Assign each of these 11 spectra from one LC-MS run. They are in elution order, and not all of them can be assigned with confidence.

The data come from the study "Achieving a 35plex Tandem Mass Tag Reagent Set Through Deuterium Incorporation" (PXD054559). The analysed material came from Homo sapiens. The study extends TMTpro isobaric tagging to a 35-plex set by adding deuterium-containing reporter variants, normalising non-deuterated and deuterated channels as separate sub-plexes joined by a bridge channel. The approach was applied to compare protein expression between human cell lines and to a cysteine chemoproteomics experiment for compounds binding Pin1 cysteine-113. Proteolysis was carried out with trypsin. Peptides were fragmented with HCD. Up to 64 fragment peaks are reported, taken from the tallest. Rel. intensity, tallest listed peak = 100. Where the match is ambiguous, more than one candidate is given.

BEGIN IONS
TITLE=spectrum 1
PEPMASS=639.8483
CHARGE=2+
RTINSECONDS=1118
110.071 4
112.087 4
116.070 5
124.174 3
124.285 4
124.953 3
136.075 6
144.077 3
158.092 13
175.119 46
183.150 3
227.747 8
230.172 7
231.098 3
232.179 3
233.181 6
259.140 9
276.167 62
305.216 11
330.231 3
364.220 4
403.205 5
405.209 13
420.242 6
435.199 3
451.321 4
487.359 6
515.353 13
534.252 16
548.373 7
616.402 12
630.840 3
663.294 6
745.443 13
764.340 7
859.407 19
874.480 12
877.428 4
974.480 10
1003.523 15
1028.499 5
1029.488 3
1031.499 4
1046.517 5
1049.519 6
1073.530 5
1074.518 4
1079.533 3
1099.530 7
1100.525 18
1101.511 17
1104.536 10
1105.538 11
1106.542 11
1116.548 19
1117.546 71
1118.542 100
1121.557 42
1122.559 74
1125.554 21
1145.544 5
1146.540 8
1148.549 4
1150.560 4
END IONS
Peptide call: [TMTpro]-PLTEEETR (high, 99%)
Chemical formula: C48[13C]7H92N12[15N]2O20
Error: +2.5 ppm
Share of listed intensity explained: 34%
Bonds covered: 7 of 7
Protein: 60S ribosome subunit biogenesis protein NIP7 homolog (NIP7, Q9Y221)
Organism: Homo sapiens
Ions assigned:
imm. R-NH3: 112.087
y1-NH3: 158.092
y1: 175.119
y2-NH3: 259.140
y2: 276.167
tag ion: 305.216
y3: 405.209
a2: 487.359
b2: 515.353
y4: 534.252
b3: 616.402
precursor-H2O++: 630.840
y5: 663.294
b4: 745.443
y6: 764.340
y7-H2O: 859.407
b5: 874.480
y7: 877.428
b6: 1003.523

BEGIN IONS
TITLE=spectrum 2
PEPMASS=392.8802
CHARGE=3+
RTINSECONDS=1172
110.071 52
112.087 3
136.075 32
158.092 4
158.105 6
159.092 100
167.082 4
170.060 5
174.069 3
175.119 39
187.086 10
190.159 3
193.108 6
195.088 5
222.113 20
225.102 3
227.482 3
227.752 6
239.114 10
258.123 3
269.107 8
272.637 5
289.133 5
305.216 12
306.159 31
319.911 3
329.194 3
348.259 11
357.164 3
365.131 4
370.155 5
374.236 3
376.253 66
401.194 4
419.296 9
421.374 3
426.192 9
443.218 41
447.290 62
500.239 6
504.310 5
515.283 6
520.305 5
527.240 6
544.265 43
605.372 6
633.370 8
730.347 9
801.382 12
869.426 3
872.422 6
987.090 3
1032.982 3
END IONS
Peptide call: [TMTpro]-AAWTHMR (high, 99%)
Chemical formula: C46[13C]7H82N14[15N]2O12S
Error: -0.6 ppm
Share of listed intensity explained: 81%
Bonds covered: 6 of 6
Protein: RNA-binding protein 15 (RBM15, Q96T37)
Organism: Homo sapiens
Ions assigned:
imm. H: 110.071
imm. R-NH3: 112.087
y1-NH3: 158.092
imm. W: 159.092
y1: 175.119
y3++: 222.113
internal TH: 239.114
internal AW: 258.123
internal HM: 269.107
y4++: 272.637
y2-NH3: 289.133
tag ion: 305.216
y2: 306.159
a1: 348.259
y5-NH3++: 357.164
internal THM: 370.155
b1: 376.253
y6++: 401.194
a2: 419.296
y3-NH3: 426.192
y3: 443.218
b2: 447.290
y4-NH3: 527.240
y4: 544.265
a3: 605.372
b3: 633.370
y5: 730.347
y6: 801.382

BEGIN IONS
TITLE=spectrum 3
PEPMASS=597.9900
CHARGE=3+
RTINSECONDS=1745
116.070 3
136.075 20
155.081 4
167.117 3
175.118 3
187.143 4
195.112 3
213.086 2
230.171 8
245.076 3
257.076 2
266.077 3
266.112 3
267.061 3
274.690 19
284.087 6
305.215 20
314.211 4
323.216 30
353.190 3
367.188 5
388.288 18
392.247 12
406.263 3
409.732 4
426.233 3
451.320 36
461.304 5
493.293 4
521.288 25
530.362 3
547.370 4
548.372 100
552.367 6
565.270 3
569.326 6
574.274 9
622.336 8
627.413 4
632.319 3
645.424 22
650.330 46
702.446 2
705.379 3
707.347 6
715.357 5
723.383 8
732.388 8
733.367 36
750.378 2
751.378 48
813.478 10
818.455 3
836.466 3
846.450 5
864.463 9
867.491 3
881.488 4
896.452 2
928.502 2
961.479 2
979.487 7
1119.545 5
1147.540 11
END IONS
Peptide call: [TMTpro]-SEETLDE[Dehydrated]GPPK[TMTpro] (medium, 75%) or [TMTpro]-SEETLD[Dehydrated]EGPPK[TMTpro] (very low, 5%) or [TMTpro]-SEET[Dehydrated]LDEGPPK[TMTpro] (very low, 5%)
The site of the modification is ambiguous.
Protein: Peptidyl-prolyl cis-trans isomerase FKBP3 (FKBP3, Q00688)
Organism: Homo sapiens
Ions assigned under the best match:
internal GP: 155.081
internal PP-CO: 167.117
internal PP: 195.112
internal DE[Dehydrated]G-H2O: 266.077
internal E[Dehydrated]GP: 266.112
y2++: 274.690
internal DE[Dehydrated]G: 284.087
tag ion: 305.215
y3++: 323.216
b1: 392.247
y1: 451.320
a2: 493.293
b2: 521.288
y2-H2O: 530.362
y2: 548.372
a3: 622.336
y3-H2O: 627.413
b3-H2O: 632.319
y3: 645.424
b3: 650.330
y4: 702.446
a4: 723.383
b4-H2O: 733.367
b4: 751.378
y5: 813.478
a5: 836.466
b5-H2O: 846.450
b5: 864.463
y6: 928.502
b6-H2O: 961.479
b6: 979.487
a8: 1119.545
b8: 1147.540

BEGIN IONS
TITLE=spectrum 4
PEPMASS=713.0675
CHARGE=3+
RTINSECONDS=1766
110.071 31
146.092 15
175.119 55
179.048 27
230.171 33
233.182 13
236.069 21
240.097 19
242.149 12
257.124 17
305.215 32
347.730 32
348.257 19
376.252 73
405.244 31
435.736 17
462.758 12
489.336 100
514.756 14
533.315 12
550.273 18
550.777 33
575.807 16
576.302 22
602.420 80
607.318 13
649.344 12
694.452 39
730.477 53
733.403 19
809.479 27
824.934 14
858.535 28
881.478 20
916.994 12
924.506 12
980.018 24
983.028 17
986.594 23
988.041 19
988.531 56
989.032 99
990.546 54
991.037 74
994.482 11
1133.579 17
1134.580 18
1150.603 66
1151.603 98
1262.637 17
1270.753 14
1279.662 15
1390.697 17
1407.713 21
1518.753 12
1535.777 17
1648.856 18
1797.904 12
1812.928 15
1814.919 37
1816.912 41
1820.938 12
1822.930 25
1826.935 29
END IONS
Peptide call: [TMTpro]-ALLQQQPEDDSK[TMTpro]R selected as M+1 (medium, 70%) or [TMTpro]-ALLQQQ[Deamidated]PEDDSK[TMTpro]R (very low, 20%)
Either deamidation, or the instrument picked a heavier isotope.
Protein: Signal recognition particle subunit SRP68 (SRP68, Q9UHB9)
Organism: Homo sapiens
Ions assigned under the best match:
y1: 175.119
tag ion: 305.215
y3++: 347.730
a1: 348.257
b1: 376.252
y4++: 405.244
y5++: 462.758
b2: 489.336
y7++: 575.807
b3: 602.420
y3: 694.452
b4: 730.477
y4: 809.479
b5: 858.535
y5: 924.506
b6: 986.594
y7-NH3: 1133.579
y7-NH3 13C: 1134.580
y7: 1150.603
y7 13C: 1151.603

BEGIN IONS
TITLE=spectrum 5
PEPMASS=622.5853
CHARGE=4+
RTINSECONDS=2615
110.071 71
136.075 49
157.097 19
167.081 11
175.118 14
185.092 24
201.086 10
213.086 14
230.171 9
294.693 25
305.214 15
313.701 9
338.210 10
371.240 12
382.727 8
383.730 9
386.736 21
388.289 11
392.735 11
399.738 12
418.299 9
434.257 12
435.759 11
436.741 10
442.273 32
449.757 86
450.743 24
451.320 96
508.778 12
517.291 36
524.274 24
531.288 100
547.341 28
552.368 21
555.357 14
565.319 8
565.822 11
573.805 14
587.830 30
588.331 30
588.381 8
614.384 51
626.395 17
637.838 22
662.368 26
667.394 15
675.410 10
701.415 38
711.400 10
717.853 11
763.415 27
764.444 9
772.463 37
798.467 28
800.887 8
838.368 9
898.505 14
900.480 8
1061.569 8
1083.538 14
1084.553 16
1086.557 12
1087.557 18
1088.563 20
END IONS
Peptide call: [TMTpro]-HLATGNYLAAEENPSYK[TMTpro] selected as M+1 (high, 98%)
Chemical formula: C99[13C]14H174N24[15N]4O34
Share of listed intensity explained: 56%
Bonds covered: 11 of 16
Protein: Inositol 1,4,5-trisphosphate-gated calcium channel ITPR3 (ITPR3, Q14573)
Organism: Homo sapiens
Ions assigned:
imm. H: 110.071
imm. Y: 136.075
internal PS-CO: 157.097
internal PS-H2O: 167.081
internal PS: 185.092
internal AE: 201.086
tag ion: 305.214
b3++: 313.701
b5-H2O++: 383.730
b5++: 392.735
y4++: 399.738
b1: 442.273
b6++: 449.757
y1: 451.320
b7++: 531.288
b2: 555.357
b8++: 587.830
b8++ 13C: 588.331
y2: 614.384
b3: 626.395
y3: 701.415
y4: 798.467
b6: 898.505
b7: 1061.569

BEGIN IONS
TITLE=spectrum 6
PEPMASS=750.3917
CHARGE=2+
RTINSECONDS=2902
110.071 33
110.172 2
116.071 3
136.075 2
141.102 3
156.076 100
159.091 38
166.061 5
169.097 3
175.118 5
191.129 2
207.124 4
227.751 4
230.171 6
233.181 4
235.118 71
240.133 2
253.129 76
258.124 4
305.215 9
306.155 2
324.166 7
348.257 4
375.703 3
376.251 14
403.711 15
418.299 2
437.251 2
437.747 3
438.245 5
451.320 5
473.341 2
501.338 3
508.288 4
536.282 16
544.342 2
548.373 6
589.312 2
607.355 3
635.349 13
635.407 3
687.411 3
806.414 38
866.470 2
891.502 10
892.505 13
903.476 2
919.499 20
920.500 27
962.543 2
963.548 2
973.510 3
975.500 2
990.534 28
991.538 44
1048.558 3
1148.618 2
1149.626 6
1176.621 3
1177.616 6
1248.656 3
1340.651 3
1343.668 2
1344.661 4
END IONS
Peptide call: [TMTpro]-AC[Carbamidomethyl]VNGIAWAPH (high, 99%)
Chemical formula: C61[13C]7H103N17[15N]2O17S
Error: +0.9 ppm
Share of listed intensity explained: 71%
Bonds covered: 9 of 10
Protein: DDB1- and CUL4-associated factor 7 (DCAF7, P61962)
Organism: Homo sapiens
Ions assigned:
imm. H: 110.071
internal AP-CO: 141.102
y1: 156.076
imm. W: 159.091
internal AP: 169.097
y2-H2O: 235.118
y2: 253.129
internal AW: 258.124
tag ion: 305.215
y3-H2O: 306.155
y3: 324.166
a1: 348.257
b1: 376.251
a2: 508.288
b2: 536.282
a3: 607.355
b3: 635.349
b5: 806.414
a6: 891.502
b6: 919.499
a7: 962.543
a7 13C: 963.548
b7-NH3: 973.510
b7: 990.534
a8: 1148.618
b8: 1176.621

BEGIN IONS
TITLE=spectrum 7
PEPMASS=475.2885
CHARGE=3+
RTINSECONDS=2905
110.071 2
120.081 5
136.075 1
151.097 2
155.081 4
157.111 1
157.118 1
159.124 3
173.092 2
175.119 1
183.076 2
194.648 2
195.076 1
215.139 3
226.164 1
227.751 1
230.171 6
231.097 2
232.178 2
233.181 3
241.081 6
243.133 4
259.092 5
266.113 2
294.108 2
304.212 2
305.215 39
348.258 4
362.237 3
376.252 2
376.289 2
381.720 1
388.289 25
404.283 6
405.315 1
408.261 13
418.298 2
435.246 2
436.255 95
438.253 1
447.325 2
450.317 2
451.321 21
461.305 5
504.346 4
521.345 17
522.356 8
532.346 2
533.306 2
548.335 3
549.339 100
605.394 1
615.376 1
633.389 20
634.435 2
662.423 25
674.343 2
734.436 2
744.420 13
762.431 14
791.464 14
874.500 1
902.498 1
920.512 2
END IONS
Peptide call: [TMTpro]-MIIEE[Dehydrated]AK[TMTpro] (medium, 75%) or [TMTpro]-MLLEE[Dehydrated]AK[TMTpro] (very low, 15%)
These differ only by I and L, which have the same mass.
Ions assigned under the best match:
internal E[Dehydrated]A-CO: 155.081
internal E[Dehydrated]A: 183.076
internal IE-CO: 215.139
y1++: 226.164
internal EE[Dehydrated]: 241.081
internal IE: 243.133
tag ion: 305.215
y4++: 381.720
a1: 408.261
b1: 436.255
y1: 451.321
y2-H2O: 504.346
a2: 521.345
y2: 522.356
b2: 549.339
y3-H2O: 615.376
y3: 633.389
a3: 634.435
b3: 662.423
y4-H2O: 744.420
y4: 762.431
b4: 791.464
a5: 874.500
b5: 902.498

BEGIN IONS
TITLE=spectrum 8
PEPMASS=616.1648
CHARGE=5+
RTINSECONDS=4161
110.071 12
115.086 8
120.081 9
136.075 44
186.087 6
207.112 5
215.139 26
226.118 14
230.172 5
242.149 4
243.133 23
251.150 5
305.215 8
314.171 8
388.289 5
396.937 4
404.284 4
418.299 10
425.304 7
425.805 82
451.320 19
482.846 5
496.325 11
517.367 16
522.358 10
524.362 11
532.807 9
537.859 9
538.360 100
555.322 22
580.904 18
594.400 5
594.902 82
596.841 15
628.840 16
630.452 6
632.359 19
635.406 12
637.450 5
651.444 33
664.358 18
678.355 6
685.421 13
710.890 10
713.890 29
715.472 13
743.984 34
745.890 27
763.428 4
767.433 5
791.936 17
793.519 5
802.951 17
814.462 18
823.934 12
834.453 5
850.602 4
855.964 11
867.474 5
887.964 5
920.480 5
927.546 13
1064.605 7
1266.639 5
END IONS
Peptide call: [TMTpro]-LK[TMTpro]PQLLQGVYAM[Oxidation]GFNRPSK[TMTpro] selected as M+1 (high, 99%)
Chemical formula: C122[13C]21H234N30[15N]6O35S
Share of listed intensity explained: 57%
Bonds covered: 12 of 18
Ions assigned:
imm. F: 120.081
imm. Y: 136.075
internal QG: 186.087
internal PQ: 226.118
internal QL: 242.149
tag ion: 305.215
b1: 418.299
b2++: 425.805
y1: 451.320
y7++: 555.322
b5++: 594.902
y8-CH4SO++: 596.841
y8++: 628.840
y9-CH4SO++: 632.359
y3: 635.406
b6++: 651.444
y9++: 664.358
y10-CH4SO++: 713.890
b7++: 715.472
b8++: 743.984
y10++: 745.890
y12-CH4SO++: 791.936
b9++: 793.519
y12++: 823.934
b2: 850.602
y13-CH4SO++: 855.964
y13++: 887.964

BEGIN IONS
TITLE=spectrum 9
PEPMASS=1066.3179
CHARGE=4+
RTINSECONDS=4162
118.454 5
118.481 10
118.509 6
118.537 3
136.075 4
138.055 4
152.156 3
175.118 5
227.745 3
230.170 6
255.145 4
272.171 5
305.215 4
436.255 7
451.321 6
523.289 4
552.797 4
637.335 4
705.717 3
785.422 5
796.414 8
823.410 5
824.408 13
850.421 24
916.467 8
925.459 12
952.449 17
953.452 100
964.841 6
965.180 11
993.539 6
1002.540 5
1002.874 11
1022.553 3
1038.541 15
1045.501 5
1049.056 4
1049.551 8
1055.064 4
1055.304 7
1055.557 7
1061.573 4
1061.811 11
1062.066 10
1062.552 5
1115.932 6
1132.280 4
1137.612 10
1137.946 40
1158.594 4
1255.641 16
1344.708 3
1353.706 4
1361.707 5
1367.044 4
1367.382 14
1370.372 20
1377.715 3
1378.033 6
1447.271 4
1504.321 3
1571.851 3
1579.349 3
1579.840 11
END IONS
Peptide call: [TMTpro]-NSSQEPRPTLSNTIQRPQLGPTANLPLEMGSGQLAPR selected as M+2 (medium, 65%) or [TMTpro]-NSSQEPRPTLSNTIQRPQLGPTAN[Deamidated]LPLEMGSGQLAPR selected as M+1 (very low, 10%) or [TMTpro]-NSSQEPRPTLSN[Deamidated]TIQRPQLGPTANLPLEMGSGQLAPR selected as M+1 (very low, 10%)
Either deamidation, or the instrument picked a heavier isotope.
Protein: Aryl hydrocarbon receptor nuclear translocator (ARNT, P27540)
Organism: Homo sapiens
Ions assigned under the best match:
y1: 175.118
y2-NH3: 255.145
y2: 272.171
tag ion: 305.215
y8: 785.422
b5: 850.421
y9: 916.467
b24+++: 964.841
b24+++ 13C: 965.180
b25+++: 1002.540
b25+++ 13C: 1002.874
y10: 1045.501
b16-NH3++: 1049.056
b16-NH3++ 13C: 1049.551
precursor-NH3++++: 1061.573
y32+++: 1137.612
y32+++ 13C: 1137.946
y11: 1158.594
y12: 1255.641
y30++: 1579.349
y30++ 13C: 1579.840

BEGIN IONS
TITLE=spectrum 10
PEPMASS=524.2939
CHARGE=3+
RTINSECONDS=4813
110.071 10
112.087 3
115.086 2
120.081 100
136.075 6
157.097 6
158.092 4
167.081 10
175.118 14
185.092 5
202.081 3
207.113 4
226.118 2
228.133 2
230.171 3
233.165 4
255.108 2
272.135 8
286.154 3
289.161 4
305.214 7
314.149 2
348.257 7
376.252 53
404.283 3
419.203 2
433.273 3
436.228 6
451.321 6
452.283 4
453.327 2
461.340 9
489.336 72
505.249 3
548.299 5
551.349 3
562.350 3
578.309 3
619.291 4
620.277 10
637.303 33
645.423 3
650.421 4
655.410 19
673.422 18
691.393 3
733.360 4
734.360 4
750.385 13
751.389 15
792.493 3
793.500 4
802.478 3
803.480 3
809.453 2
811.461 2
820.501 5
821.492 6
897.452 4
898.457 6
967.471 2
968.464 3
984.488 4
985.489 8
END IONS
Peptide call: [TMTpro]-AIPSFLNSFNR selected as M+1 (high, 99%)
Chemical formula: C66[13C]7H113N17[15N]2O19
Share of listed intensity explained: 84%
Bonds covered: 9 of 10
Protein: Unhealthy ribosome biogenesis protein 2 homolog (URB2, Q14146)
Organism: Homo sapiens
Ions assigned:
imm. R-NH3: 112.087
imm. F: 120.081
internal PS-CO: 157.097
y1-NH3: 158.092
internal PS-H2O: 167.081
y1: 175.118
internal PS: 185.092
internal NS: 202.081
internal LN: 228.133
y2-NH3: 272.135
y2: 289.161
tag ion: 305.214
a1: 348.257
b1: 376.252
y3-NH3: 419.203
y3: 436.228
a2: 461.340
b2: 489.336
y4-H2O: 505.249
y5-H2O: 619.291
y5-NH3: 620.277
y5: 637.303
a4: 645.423
b4-H2O: 655.410
b4: 673.422
y6-NH3: 733.360
y6-NH3 13C: 734.360
y6: 750.385
y6 13C: 751.389
a5: 792.493
a5 13C: 793.500
b5-H2O: 802.478
b5-H2O 13C: 803.480
b5: 820.501
y7: 897.452
y7 13C: 898.457
y8-NH3: 967.471
y8: 984.488
y8 13C: 985.489

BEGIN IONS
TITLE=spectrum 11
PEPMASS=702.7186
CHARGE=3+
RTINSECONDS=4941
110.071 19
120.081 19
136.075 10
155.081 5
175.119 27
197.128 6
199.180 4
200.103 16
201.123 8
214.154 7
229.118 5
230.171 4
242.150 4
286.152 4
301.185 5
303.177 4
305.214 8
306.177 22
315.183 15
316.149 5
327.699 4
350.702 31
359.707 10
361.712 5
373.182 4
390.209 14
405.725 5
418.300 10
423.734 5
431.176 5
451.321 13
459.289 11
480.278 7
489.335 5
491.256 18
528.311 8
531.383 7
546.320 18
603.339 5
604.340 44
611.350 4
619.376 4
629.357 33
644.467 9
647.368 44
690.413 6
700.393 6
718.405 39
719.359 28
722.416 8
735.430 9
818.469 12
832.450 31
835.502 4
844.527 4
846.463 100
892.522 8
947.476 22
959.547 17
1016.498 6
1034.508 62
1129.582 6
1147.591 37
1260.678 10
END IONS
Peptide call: [TMTpro]-PGSTAQILSDLDLTSQR (high, 99%)
Chemical formula: C83[13C]7H153N23[15N]2O32
Error: +2.4 ppm
Share of listed intensity explained: 69%
Bonds covered: 14 of 16
Protein: Plexin-B2 (PLXNB2, O15031)
Organism: Homo sapiens
Ions assigned:
y1: 175.119
internal AQ: 200.103
internal LS: 201.123
internal QI-CO: 214.154
internal DL: 229.118
internal QI: 242.150
y2-NH3: 286.152
y2: 303.177
tag ion: 305.214
internal LSD: 316.149
y3-NH3: 373.182
y3: 390.209
internal SDLD: 431.176
b2: 459.289
y4: 491.256
b3-H2O: 528.311
b3: 546.320
y5: 604.340
a4: 619.376
b4-H2O: 629.357
b4: 647.368
a5: 690.413
b5-H2O: 700.393
b5: 718.405
a6: 818.469
y7: 832.450
b6: 846.463
y8: 947.476
b7: 959.547
y9-H2O: 1016.498
y9: 1034.508
y10-H2O: 1129.582
y10: 1147.591
y11: 1260.678